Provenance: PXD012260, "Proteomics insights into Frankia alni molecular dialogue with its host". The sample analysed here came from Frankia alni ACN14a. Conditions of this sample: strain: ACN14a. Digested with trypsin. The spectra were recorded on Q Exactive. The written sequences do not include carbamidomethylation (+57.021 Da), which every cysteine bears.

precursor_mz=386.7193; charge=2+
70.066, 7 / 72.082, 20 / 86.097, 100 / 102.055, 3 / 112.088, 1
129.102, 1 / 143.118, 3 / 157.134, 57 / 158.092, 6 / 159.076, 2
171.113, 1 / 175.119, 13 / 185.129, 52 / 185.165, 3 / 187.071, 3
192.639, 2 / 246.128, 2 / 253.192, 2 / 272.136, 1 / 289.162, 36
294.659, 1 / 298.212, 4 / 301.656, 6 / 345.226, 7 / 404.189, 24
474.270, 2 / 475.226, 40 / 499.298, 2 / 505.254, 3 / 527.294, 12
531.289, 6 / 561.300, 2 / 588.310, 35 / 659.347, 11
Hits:
1) LALADGGR: 99%
Modified residues: none | Molecular formula: C32H57N11O11 | Matched intensity: 82% | Bond coverage: 6 of 7 | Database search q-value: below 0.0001 | Protein's organism: Frankia alni | Neutral mass: 771.424 Da | Order not shown by the fragments: none
Explained peaks:
175.119  y1
289.162  y3
404.189  y4
475.226  y5
588.310  y6
294.659  y6^2+
659.347  y7
185.129  b2
298.212  b3
158.092  y1-NH3
272.136  y3-NH3
157.134  a2
159.076  AD-CO internal
187.071  AD internal
86.097  L/I immonium
112.088  R-NH3 immonium
Another precursor seems to contribute: VRGVDVGEAVR, charge 3, m/z 386.22; its peaks: y3 345.226, y4 474.270, b5 527.294, y5 531.289